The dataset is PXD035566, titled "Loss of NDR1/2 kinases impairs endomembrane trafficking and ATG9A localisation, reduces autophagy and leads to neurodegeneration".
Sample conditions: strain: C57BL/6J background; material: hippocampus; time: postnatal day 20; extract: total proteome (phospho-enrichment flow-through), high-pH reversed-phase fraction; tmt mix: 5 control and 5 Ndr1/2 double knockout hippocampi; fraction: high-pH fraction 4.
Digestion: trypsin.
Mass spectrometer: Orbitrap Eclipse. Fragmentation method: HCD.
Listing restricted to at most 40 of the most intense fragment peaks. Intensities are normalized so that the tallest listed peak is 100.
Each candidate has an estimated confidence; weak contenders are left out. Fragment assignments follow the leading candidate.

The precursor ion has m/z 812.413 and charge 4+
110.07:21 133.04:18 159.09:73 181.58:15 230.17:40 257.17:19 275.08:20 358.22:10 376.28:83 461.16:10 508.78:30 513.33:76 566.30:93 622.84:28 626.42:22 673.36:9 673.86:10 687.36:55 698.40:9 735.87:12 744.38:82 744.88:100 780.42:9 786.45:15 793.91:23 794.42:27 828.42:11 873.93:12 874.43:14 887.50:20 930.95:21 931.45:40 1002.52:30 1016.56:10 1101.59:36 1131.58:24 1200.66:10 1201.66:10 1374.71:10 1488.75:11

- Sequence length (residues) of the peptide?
  The peptide has 23 residues.

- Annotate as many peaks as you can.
  y1+ at 376.28; y2+ at 513.33; y2++ at 257.17; y3+ at 626.42; y4+ at 786.45; y5+ at 887.50; y6+ at 1002.52; y7+ at 1101.59; y8+ at 1200.66; b4++ at 358.22; b7+ at 1016.56; b7++ at 508.78; b8+ at 1131.58; b8++ at 566.30; b9++ at 622.84; b10++ at 687.36; b11++ at 744.38; b12++ at 793.91; b13++ at 873.93; b14++ at 930.95; b4-NH3+ at 698.40; b11-NH3++ at 735.87; internal-C[+57.0215]N at 275.08; internal-C[+57.0215]NW at 461.16; imm H at 110.07; imm C(cam) at 133.04; imm W at 159.09; cleaved tag at 230.17; b11++ M+1 at 744.88; b12++ M+1 at 794.42; b13++ M+1 at 874.43; b14++ M+1 at 931.45; y8+ M+1 at 1201.66

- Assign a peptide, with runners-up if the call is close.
  [+229.1629]-SRLEVSDDLENVC[+57.0215]NWVVDTC[+57.0215]LHK[+229.1629], probability 0.99

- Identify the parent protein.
  Protein phosphatase 1B (Ppm1b, P36993), residues 260 to 282.

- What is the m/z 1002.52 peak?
  The peak at m/z 1002.52 is assigned to y6+, which represents the last 6 residues (DTCLHK), charge 1+.

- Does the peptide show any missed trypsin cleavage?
  The number of missed sites is 1: after R2.